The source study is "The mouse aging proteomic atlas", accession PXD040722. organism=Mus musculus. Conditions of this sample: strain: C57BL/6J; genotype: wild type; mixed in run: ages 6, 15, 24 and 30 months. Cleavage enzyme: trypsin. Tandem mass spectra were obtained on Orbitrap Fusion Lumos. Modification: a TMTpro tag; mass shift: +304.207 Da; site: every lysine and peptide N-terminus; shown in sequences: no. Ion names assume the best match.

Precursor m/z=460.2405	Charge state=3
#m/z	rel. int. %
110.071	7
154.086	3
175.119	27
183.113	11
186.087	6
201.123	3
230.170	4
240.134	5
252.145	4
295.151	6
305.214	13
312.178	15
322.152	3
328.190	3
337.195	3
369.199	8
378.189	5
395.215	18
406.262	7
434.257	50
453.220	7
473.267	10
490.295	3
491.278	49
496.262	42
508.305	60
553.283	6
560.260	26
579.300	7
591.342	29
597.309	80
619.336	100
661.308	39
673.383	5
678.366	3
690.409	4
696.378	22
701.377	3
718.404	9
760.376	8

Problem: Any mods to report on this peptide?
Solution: Yes. To be listed: oxidation on M7.

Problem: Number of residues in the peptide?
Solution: The peptide is 9 residues long.

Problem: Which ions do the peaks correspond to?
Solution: 110.071: Imm-H, 175.119: y1, 183.113: int(VT-H2O), 186.087: int(GQ), 201.123: int(VT), 295.151: y2-NH3, 305.214: whole tag, 312.178: y2, 322.152: y5-H2O^2+, 395.215: y3-CH4SO, 406.262: a1, 434.257: b1, 473.267: b2-H2O, 491.278: b2, 496.262: y4-CH4SO, 560.260: y4, 591.342: a3, 597.309: y5-CH4SO, 619.336: b3, 661.308: y5, 690.409: a4, 696.378: y6-CH4SO, 701.377: b4-NH3, 718.404: b4, 760.376: y6

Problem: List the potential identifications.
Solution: EGQVTTM(ox)HR
Confidence: 99%

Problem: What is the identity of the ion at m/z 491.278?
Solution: The annotation at m/z 491.278 is b2, which stands for the first 2 residues (EG), charge 1+.

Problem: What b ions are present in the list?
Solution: b1, b2, b3 and b4.

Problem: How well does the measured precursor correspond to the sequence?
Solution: m/z calculated: 460.2405. Resulting error: +0.1 ppm.

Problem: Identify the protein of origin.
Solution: ATP-dependent RNA helicase SUPV3L1, mitochondrial (Supv3l1, Q80YD1), residues 480 to 488.